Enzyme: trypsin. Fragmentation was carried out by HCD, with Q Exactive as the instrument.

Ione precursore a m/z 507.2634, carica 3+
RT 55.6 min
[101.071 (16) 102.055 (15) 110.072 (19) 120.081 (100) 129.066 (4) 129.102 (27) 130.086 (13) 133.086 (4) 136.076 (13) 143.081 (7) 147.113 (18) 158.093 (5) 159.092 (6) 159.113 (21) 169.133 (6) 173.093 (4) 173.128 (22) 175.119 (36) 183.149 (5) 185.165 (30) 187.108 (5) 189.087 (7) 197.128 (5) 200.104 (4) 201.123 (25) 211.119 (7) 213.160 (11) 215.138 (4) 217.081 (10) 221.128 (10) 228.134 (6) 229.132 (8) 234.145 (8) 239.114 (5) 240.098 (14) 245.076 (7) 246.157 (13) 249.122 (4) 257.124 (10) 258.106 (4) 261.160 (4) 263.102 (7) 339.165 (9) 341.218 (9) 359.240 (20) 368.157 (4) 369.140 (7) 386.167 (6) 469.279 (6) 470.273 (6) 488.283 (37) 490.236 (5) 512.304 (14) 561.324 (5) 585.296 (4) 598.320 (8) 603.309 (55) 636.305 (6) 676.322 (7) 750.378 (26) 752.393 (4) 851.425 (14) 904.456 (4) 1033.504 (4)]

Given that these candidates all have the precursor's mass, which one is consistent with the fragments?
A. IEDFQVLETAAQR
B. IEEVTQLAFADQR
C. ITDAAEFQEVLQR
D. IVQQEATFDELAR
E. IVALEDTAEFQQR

Select D (IVQQEATFDELAR). How many b and y ions does each candidate match? 1 for A, 2 for B, 2 for C, 11 for D and 2 for E.

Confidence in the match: 99%
Interpreted peaks:
120.081,imm F
603.309,y5
488.283,y4
175.119,y1
185.165,a2
750.378,y6
359.240,y3
101.071,imm Q
102.055,imm E
240.098,int. QE-H2O
851.425,y7
246.157,y2
213.160,b2
221.128,int. TF-CO
217.081,int. DE-CO
257.124,int. QQ
341.218,b3
229.132,y2-NH3
598.320,b5
245.076,int. DE
263.102,int. FD
470.273,y4-H2O
469.279,b4
386.167,int. QQE
228.134,int. VQ
158.093,y1-NH3
752.393,b7-H2O
585.296,y5-H2O
368.157,int. QQE-H2O
173.093,int. AT
249.122,int. TF
904.456,y8-H2O
258.106,int. QE
1033.504,y9-H2O